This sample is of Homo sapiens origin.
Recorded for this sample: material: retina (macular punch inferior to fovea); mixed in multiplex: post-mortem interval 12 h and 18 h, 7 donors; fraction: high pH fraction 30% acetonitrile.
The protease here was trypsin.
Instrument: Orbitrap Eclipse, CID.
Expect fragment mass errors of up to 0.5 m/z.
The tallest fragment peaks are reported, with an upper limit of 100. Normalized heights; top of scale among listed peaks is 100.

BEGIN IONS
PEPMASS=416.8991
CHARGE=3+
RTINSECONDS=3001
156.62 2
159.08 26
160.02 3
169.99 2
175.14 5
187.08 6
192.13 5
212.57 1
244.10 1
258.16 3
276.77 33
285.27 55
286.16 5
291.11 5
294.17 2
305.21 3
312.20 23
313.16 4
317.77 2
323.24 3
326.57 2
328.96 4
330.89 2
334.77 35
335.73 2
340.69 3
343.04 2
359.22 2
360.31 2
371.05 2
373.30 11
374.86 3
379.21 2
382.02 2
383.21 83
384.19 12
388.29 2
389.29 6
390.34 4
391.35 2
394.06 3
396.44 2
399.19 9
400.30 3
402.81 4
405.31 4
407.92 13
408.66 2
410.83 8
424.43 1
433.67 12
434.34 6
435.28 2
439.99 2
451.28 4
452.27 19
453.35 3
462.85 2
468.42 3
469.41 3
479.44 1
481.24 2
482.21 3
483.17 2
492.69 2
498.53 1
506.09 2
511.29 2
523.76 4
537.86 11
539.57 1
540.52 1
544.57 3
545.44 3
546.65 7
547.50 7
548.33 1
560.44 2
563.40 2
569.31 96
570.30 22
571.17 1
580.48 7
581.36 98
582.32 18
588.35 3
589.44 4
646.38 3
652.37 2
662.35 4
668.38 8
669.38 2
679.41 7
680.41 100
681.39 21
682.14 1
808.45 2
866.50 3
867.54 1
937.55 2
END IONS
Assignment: [TMTpro]-FEVWAHR (0.99)
Chemical formula: C53[13C]7H86N14[15N]2O13 | Precursor mass error: +1.5 ppm | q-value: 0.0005 | Species: Homo sapiens | Order not fixed by the main ion series: none
Interpreted peaks:
- Imm-W, 159.08
- y(1)+, 175.14
- y(4)++, 285.27
- y(2)-H2O+, 294.17
- y(2)+, 312.20
- y(5)++, 334.77
- y(3)+, 383.21
- y(3)+ iso1, 384.19
- y(6)++, 399.19
- b(4)++, 433.67
- b(1)+, 452.27
- b(1)+ iso1, 453.35
- b(6)++, 537.86
- y(4)+, 569.31
- y(4)+ iso1, 570.30
- b(2)+, 581.36
- b(2)+ iso1, 582.32
- a(3)+, 652.37
- y(5)+, 668.38
- y(5)+ iso1, 669.38
- b(3)+, 680.41
- b(3)+ iso1, 681.39
- b(4)+, 866.50
- b(4)+ iso1, 867.54
- b(5)+, 937.55